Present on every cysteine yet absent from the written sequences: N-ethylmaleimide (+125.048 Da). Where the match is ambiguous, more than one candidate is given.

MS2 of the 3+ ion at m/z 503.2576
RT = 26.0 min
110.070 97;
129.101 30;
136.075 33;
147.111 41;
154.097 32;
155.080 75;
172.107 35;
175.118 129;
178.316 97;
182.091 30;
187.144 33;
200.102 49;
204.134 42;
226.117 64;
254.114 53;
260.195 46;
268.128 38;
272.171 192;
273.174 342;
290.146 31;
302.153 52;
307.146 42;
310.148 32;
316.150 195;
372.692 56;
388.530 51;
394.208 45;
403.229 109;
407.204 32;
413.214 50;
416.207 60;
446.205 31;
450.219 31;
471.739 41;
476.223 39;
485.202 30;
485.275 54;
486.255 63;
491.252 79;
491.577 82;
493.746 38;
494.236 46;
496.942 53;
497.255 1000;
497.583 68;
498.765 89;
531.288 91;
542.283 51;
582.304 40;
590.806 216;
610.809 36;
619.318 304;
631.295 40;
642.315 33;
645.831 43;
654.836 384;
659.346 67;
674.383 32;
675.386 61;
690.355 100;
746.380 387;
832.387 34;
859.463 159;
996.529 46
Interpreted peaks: 497.255 [parent-H2O^3+], 746.380 [y6], 654.836 [y12^2+], 619.318 [y11^2+], 590.806 [y10^2+], 316.150 [b7-H2O^2+], 859.463 [y7], 175.118 [y1], 403.229 [y3], 690.355 [y13^2+], 110.070 [imm H], 531.288 [y4], 498.765 [y8^2+], 155.080 [int GP], 497.583 [parent-NH3^3+], 659.346 [y5], 226.117 [int AGP], 416.207 [b9-H2O^2+], 372.692 [b8-H2O^2+], 254.114 [b3-NH3], 542.283 [y9^2+], 413.214 [y11^3+], 200.102 [b2], 494.236 [b6-H2O], 996.529 [y8], 645.831 [y12-H2O^2+], 631.295 [b7-H2O], 610.809 [y11-NH3^2+], 172.107 [a2], 832.387 [b9-NH3], 642.315 [y5-NH3], 310.148 [b4-H2O], 407.204 [b5-H2O], 290.146 [y2], 182.091 [b2-H2O]
Candidate: QAAGPSHLSQQIDR
P(correct): 0.99
Next best: none close
Modifications: none
Chemical formula: C62H102N22O22
Error: -1.9 ppm
Share of listed intensity explained: 71%
Bonds covered: 13 of 13
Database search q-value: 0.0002
Order not fixed by the main ion series: none

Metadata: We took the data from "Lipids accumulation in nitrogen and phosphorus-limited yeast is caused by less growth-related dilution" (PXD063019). Species listed for the study: Yarrowia lipolytica and Rhodotorula toruloides. Conditions of this sample: strain: IFO0880; material: cells; method: label-free data-dependent acquisition, Orbitrap Fusion Lumos. Enzyme: trypsin. Precursor fragmentation: HCD.